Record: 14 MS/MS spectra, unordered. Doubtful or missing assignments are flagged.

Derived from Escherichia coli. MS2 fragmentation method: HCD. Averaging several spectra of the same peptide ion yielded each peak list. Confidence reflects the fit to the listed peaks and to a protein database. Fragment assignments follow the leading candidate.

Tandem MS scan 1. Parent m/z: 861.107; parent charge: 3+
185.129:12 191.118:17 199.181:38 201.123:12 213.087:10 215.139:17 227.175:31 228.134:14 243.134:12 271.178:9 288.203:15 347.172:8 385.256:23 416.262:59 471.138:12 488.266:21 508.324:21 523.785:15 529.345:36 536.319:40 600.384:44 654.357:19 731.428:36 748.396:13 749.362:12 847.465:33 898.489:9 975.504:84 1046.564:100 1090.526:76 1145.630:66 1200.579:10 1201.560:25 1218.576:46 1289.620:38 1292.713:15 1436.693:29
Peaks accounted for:
  288.203 y(2)
  416.262 y(4)
  529.345 y(5)
  600.384 y(6)
  731.428 y(7)
  1090.526 y(10)
  1218.576 y(11)
  1289.620 y(12)
  1436.693 y(13)
  227.175 b(2)
  536.319 b(5)
  748.396 b(7)
  847.465 b(8)
  488.266 b(9)(2+)
  1046.564 b(10)
  523.785 b(10)(2+)
  1145.630 b(11)
  1292.713 b(12)
  271.178 y(2)-NH3
  1200.579 y(11)-H2O
  1201.560 y(11)-NH3
  199.181 a(2)
  508.324 a(5)
  185.129 int. AL
  213.087 int. PD
  215.139 int. LT
  228.134 int. VQ
  347.172 int. FAQ
Proposed peptides:
1) LLTAHPDVQAVFAQN[Deamidated]DEMALGALR [0.99]
Monoisotopic mass: 2580.3006 Da
Matched intensity: 82%

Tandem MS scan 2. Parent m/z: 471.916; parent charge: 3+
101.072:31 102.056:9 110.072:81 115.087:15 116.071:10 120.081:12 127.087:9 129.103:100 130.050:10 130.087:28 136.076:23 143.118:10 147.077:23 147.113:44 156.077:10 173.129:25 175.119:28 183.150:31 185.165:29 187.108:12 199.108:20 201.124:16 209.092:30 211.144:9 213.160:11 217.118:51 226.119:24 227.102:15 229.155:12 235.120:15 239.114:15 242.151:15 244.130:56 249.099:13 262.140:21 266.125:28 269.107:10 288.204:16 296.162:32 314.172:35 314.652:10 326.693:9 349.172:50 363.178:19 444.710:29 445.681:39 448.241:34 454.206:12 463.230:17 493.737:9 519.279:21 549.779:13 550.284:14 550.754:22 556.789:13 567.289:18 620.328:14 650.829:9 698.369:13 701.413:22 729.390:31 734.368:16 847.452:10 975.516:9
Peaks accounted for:
  147.113 y(1)
  262.140 y(2)
  349.172 y(3)
  448.241 y(4)
  519.279 y(5)
  620.328 y(6)
  734.368 y(7)
  847.452 y(8)
  975.516 y(9)
  556.789 y(10)(2+)
  650.829 y(12)(2+)
  201.124 b(2)
  567.289 b(5)
  129.103 y(1)-H2O
  130.087 y(1)-NH3
  244.130 y(2)-H2O
  173.129 a(2)
  454.206 int. STHQ
  101.072 immonium Q
  110.072 immonium H
Proposed peptides:
1) LSTHQLNTAVSDK [0.99]
Monoisotopic mass: 1412.7260 Da
Matched intensity: 42%

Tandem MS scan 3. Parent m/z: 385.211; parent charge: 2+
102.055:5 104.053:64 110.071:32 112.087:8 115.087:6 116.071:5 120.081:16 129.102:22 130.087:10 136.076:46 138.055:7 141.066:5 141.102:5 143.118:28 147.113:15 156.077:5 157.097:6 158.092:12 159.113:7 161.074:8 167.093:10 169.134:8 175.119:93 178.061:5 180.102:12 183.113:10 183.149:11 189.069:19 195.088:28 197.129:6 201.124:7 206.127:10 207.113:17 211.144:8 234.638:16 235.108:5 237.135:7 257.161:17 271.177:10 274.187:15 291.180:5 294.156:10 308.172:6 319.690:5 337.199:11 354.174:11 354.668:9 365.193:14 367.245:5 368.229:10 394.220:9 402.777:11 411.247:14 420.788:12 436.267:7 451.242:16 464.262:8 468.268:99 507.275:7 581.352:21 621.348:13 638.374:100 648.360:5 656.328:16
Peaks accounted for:
  175.119 y(1)
  274.187 y(2)
  411.247 y(3)
  468.268 y(4)
  234.638 y(4)(2+)
  581.352 y(5)
  291.180 y(5)(2+)
  638.374 y(6)
  319.690 y(6)(2+)
  189.069 b(2)
  158.092 y(1)-NH3
  257.161 y(2)-NH3
  394.220 y(3)-NH3
  451.242 y(4)-NH3
  621.348 y(6)-NH3
  161.074 a(2)
  167.093 int. GH-CO
  195.088 int. GH
  237.135 int. HV
  294.156 int. GHV
  308.172 int. IGH
  365.193 int. GIGH
  104.053 immonium M
  110.071 immonium H
  112.087 immonium R-NH3
Proposed peptides:
1) MGIGHVR [0.99]
Monoisotopic mass: 768.4065 Da
Matched intensity: 61%

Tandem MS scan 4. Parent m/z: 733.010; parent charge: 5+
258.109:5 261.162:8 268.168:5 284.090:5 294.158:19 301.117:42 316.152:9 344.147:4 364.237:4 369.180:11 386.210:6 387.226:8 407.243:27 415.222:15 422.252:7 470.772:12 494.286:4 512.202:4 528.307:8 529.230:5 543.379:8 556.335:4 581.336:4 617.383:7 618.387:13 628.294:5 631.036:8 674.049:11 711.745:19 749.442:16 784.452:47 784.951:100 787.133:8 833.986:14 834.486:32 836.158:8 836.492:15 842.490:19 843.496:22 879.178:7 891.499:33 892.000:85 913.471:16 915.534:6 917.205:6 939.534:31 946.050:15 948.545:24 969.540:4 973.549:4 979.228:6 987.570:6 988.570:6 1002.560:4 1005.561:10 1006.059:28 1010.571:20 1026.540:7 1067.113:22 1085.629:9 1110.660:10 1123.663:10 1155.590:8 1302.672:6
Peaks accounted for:
  939.534 y(8)
  946.050 y(17)(2+)
  631.036 y(17)(3+)
  1010.571 y(18)(2+)
  674.049 y(18)(3+)
  1067.113 y(19)(2+)
  711.745 y(19)(3+)
  1123.663 y(20)(2+)
  749.442 y(20)(3+)
  787.133 y(21)(3+)
  836.158 y(22)(3+)
  879.178 y(23)(3+)
  316.152 b(3)
  415.222 b(4)
  528.307 b(5)
  913.471 b(8)
  1155.590 b(10)
  1302.672 b(11)
  387.226 a(4)
  836.492 y(22)(3+) 13C
Proposed peptides:
1) LSDVIEQQLEFLILEGTLRPGEKLPPERELAK [0.90]
Monoisotopic mass: 3660.0138 Da
Matched intensity: 27%

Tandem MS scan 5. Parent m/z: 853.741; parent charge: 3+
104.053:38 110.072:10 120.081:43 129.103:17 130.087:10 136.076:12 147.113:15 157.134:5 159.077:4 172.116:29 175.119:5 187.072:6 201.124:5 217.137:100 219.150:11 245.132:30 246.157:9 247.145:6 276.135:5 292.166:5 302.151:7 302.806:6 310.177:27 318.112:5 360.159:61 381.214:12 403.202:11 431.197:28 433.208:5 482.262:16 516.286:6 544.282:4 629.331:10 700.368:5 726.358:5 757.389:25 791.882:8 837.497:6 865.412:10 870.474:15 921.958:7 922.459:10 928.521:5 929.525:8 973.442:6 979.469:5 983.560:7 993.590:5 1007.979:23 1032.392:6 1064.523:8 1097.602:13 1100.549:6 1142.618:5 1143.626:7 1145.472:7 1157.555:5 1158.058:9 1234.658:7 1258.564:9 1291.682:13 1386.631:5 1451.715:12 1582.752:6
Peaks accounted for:
  147.113 y(1)
  310.177 y(2)
  381.214 y(3)
  482.262 y(4)
  629.331 y(5)
  700.368 y(6)
  757.389 y(7)
  870.474 y(8)
  983.560 y(9)
  1158.058 y(21)(2+)
  245.132 b(2)
  360.159 b(3)
  431.197 b(4)
  544.282 b(5)
  129.103 y(1)-H2O
  130.087 y(1)-NH3
  292.166 y(2)-H2O
  217.137 a(2)
  403.202 a(4)
  516.286 a(5)
  159.077 int. DA-CO
  187.072 int. DA
  276.135 int. GAF
  433.208 int. GDLF
  104.053 immonium M
  110.072 immonium H
  120.081 immonium F
  136.076 immonium Y
Proposed peptides:
1) MLDAIGDLFMC[Carbamidomethyl]GHN[Deamidated]IIGAFTAYK [0.99]
Monoisotopic mass: 2558.2008 Da
Matched intensity: 65%

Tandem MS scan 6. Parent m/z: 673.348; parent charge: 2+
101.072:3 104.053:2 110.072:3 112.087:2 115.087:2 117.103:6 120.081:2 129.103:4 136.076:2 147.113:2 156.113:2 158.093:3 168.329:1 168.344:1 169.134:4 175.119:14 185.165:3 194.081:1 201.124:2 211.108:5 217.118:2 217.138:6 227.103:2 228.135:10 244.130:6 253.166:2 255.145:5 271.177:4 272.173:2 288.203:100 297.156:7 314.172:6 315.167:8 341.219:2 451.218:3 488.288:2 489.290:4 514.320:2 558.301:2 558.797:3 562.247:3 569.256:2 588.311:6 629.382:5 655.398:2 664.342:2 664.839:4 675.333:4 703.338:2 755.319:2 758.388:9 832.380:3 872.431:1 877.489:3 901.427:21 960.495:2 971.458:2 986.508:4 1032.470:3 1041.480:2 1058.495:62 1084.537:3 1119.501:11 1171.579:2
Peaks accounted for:
  175.119 y(1)
  288.203 y(2)
  588.311 y(5)
  703.338 y(6)
  832.380 y(7)
  514.320 b(4)
  758.388 b(6)
  872.431 b(7)
  1058.495 b(9)
  1171.579 b(10)
  158.093 y(1)-NH3
  271.177 y(2)-NH3
  971.458 y(8)-NH3
  1084.537 y(9)-NH3
  217.138 a(2)
  664.342 precursor-H2O(2+)
  664.839 precursor-NH3(2+)
  104.053 immonium M
  112.087 immonium R-NH3
Proposed peptides:
1) LMLREDNADLR [0.99]
Monoisotopic mass: 1344.6820 Da
Matched intensity: 57%

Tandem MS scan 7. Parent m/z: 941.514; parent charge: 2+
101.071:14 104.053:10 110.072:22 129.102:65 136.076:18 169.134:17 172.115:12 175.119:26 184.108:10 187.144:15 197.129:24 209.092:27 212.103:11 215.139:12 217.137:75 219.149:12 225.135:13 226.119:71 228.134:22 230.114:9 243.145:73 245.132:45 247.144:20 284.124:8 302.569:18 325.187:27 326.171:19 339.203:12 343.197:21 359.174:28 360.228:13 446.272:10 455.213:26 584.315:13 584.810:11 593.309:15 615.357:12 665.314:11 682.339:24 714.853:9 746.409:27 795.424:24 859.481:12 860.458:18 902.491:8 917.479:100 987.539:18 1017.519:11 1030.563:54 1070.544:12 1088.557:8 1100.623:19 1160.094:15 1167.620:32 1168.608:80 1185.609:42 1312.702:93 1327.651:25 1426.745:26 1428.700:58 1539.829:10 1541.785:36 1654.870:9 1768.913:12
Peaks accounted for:
  175.119 y(1)
  615.357 y(5)
  859.481 y(7)
  987.539 y(8)
  1100.623 y(9)
  1312.702 y(11)
  1426.745 y(12)
  1539.829 y(13)
  215.139 b(2)
  343.197 b(3)
  197.129 b(2)-H2O
  325.187 b(3)-H2O
  326.171 b(3)-NH3
  187.144 a(2)
  101.071 immonium Q
  104.053 immonium M
Proposed peptides:
1) LTQLNPDIQLMALQQR [0.99]
Monoisotopic mass: 1881.0142 Da
Matched intensity: 22%

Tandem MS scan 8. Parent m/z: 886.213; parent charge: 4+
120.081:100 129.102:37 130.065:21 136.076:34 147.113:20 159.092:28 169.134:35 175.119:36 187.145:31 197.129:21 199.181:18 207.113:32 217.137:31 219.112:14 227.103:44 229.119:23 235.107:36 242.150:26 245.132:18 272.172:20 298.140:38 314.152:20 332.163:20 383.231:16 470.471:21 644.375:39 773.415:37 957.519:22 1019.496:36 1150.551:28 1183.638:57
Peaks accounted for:
  175.119 y(1)
  272.172 y(2)
  644.375 y(6)
  773.415 y(7)
  1183.638 y(11)
  245.132 b(2)
  332.163 b(3)
  314.152 b(3)-H2O
  217.137 a(2)
  242.150 int. LGA
  298.140 int. PEA
  383.231 int. AITP
Proposed peptides:
1) MISLLGATPVMVDVDRDTLMVTPEAIESAITPR [0.90]
Monoisotopic mass: 3540.8242 Da
Matched intensity: 37%

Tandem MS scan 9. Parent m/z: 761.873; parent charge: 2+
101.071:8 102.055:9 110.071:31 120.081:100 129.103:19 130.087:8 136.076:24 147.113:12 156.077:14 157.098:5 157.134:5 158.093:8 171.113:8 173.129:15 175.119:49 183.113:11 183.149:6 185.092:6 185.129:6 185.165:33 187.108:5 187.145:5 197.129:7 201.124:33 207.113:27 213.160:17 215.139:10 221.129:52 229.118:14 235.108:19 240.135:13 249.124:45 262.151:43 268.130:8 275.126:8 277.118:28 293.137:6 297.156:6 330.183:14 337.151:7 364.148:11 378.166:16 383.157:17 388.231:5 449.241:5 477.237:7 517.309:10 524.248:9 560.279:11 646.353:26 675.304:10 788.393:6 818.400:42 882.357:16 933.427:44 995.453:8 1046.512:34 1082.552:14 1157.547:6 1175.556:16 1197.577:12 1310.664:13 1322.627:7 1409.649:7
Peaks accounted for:
  175.119 y(1)
  517.309 y(4)
  646.353 y(5)
  818.400 y(7)
  933.427 y(8)
  1046.512 y(9)
  1175.556 y(10)
  1322.627 y(11)
  1409.649 y(12)
  201.124 b(2)
  477.237 b(4)
  158.093 y(1)-NH3
  1157.547 y(10)-H2O
  183.113 b(2)-H2O
  330.183 b(3)-H2O
  173.129 a(2)
  449.241 a(4)
  364.148 int. SFE
  101.071 immonium Q
  102.055 immonium E
  120.081 immonium F
Proposed peptides:
1) LSFELDGDEQTLR [0.99]
Monoisotopic mass: 1521.7311 Da
Matched intensity: 42%

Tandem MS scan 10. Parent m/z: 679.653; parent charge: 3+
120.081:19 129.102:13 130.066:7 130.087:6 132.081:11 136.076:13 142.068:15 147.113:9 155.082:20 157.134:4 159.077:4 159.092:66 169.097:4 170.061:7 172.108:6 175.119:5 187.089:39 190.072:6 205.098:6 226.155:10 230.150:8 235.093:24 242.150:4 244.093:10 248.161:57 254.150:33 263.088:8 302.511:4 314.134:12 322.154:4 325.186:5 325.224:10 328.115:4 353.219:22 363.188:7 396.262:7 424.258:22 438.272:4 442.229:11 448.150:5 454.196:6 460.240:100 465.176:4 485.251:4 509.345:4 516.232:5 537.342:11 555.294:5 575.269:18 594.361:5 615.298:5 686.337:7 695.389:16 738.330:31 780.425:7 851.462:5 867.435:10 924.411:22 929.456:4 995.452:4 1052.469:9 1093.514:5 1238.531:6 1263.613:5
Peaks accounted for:
  147.113 y(1)
  248.161 y(2)
  363.188 y(3)
  460.240 y(4)
  575.269 y(5)
  738.330 y(6)
  924.411 y(7)
  995.452 y(8)
  1052.469 y(9)
  1238.531 y(11)
  263.088 b(2)
  516.232 b(5)
  615.298 b(6)
  686.337 b(7)
  129.102 y(1)-H2O
  130.087 y(1)-NH3
  230.150 y(2)-H2O
  442.229 y(4)-H2O
  454.196 y(7)-NH3(2+)
  235.093 a(2)
  155.082 int. PG
  242.150 int. ALG
  244.093 int. GEG
  254.150 int. PGV
  314.134 int. PDT
  328.115 int. DPD
  353.219 int. PGVV
  424.258 int. PGVVA
  465.176 int. WYD
  537.342 int. PGVVAL
  136.076 immonium Y
  159.092 immonium W
Proposed peptides:
1) MMPGVVALGEGAWYDPDTK [0.99]
Monoisotopic mass: 2035.9383 Da
Matched intensity: 70%

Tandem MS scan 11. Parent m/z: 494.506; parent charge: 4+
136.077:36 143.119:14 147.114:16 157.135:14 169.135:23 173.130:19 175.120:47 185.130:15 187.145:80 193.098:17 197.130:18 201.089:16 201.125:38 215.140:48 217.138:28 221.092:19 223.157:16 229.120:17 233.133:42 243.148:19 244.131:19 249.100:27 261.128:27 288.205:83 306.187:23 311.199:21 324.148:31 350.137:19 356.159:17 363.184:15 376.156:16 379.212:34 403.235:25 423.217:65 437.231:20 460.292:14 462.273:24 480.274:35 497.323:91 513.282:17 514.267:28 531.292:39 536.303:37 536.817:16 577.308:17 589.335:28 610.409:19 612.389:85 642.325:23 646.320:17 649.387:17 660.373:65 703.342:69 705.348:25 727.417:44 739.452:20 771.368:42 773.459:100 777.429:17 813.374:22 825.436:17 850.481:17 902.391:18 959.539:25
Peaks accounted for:
  356.159 y(3)
  813.374 y(8)
  379.212 b(3)
  513.282 b(9)(2+)
  201.089 y(2)-H2O
Proposed peptides:
1) LQHLFATTLHSLAGEHEA [0.60]

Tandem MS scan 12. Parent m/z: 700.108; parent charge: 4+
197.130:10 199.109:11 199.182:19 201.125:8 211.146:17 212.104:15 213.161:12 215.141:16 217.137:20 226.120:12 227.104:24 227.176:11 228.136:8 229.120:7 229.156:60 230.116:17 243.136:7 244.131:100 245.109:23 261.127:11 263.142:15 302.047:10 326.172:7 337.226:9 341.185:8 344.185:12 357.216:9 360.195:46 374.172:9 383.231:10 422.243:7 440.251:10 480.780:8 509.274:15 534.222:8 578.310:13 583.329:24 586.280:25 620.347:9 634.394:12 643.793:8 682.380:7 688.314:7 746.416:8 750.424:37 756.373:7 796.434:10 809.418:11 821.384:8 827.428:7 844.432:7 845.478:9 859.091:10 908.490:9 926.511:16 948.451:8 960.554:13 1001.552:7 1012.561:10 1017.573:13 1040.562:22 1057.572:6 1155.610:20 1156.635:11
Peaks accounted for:
  509.274 y(4)
  750.424 y(7)
  960.554 y(9)
  480.780 y(9)(2+)
  1017.573 y(10)
  261.127 b(2)
  201.125 y(2)-NH3
  197.130 b(2)-CH4SO
  756.373 b(6)-CH4SO
Proposed peptides:
1) LM[Oxidation]PEFWQFPTVSMGLGPIGAIYQAK [0.80]
2) LMPEFWQFPTVSM[Oxidation]GLGPIGAIYQAK [0.05]

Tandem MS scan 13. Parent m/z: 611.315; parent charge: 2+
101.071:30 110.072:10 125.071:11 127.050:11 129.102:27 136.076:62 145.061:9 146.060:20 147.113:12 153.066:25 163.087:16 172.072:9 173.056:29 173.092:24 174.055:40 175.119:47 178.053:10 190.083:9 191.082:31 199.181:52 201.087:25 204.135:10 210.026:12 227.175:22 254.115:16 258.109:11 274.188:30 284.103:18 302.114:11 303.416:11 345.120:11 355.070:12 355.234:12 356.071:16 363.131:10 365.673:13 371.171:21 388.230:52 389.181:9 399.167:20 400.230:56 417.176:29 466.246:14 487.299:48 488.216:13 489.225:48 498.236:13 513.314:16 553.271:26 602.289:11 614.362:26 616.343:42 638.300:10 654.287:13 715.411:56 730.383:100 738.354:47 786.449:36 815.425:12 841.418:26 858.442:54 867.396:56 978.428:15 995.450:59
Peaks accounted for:
  175.119 y(1)
  466.246 y(4)
  553.271 y(5)
  738.354 y(7)
  867.396 y(8)
  995.450 y(9)
  498.236 y(9)(2+)
  227.175 b(2)
  355.234 b(3)
  978.428 y(9)-NH3
  489.225 y(9)-H2O(2+)
  199.181 a(2)
  101.071 immonium Q
Proposed peptides:
1) LLQEGQSSGFR [0.99]
Monoisotopic mass: 1220.6149 Da
Matched intensity: 27%

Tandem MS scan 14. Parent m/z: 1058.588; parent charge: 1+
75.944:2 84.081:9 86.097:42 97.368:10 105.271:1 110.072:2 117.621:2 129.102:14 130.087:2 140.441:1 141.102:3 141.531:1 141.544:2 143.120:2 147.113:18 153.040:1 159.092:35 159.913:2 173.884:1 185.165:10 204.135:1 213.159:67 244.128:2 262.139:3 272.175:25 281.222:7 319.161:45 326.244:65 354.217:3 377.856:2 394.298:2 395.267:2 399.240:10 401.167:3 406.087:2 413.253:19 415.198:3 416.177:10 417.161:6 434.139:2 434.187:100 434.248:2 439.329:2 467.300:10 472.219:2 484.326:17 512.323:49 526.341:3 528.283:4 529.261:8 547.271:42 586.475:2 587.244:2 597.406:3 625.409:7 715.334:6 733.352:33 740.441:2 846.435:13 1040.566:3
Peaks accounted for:
  147.113 y(1)
  262.139 y(2)
  319.161 y(3)
  434.187 y(4)
  547.271 y(5)
  733.352 y(6)
  846.435 y(7)
  213.159 b(2)
  326.244 b(3)
  512.323 b(4)
  625.409 b(5)
  129.102 y(1)-H2O
  244.128 y(2)-H2O
  416.177 y(4)-H2O
  417.161 y(4)-NH3
  529.261 y(5)-H2O
  715.334 y(6)-H2O
  185.165 a(2)
  484.326 a(4)
  597.406 a(5)
  399.240 int. VIW
  401.167 int. IN[Deamidated]GD
  413.253 int. IWI
  415.198 int. WIN[Deamidated]
  472.219 int. WIN[Deamidated]G
  528.283 int. IWIN[Deamidated]
  84.081 immonium K-NH3
  86.097 immonium L/I
  159.092 immonium W
Proposed peptides:
1) LVIWIN[Deamidated]GDK [0.99]
Monoisotopic mass: 1057.5808 Da
Matched intensity: 86%